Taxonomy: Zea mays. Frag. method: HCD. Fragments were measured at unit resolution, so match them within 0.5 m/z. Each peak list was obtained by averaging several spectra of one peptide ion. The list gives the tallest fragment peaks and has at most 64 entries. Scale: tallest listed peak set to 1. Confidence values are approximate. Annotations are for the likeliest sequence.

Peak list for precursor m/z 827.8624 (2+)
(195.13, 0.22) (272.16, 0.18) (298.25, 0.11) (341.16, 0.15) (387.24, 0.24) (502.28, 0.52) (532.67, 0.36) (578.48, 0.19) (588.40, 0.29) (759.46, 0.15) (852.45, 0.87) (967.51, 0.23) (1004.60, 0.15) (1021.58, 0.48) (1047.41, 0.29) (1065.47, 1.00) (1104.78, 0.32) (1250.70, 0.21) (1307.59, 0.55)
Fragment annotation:
y(8)²⁺	532.67
y(9)-H2O²⁺	588.40
y(6)	852.45
y(7)	967.51
y(8)-NH3	1047.41
y(10)	1307.59
Peptide call: AYLNEPDFMHMMR [90%]
Mods: none | Bond coverage: 4 of 12 | Residues the ladder does not order: A1-L3, N4-E5, F8-R13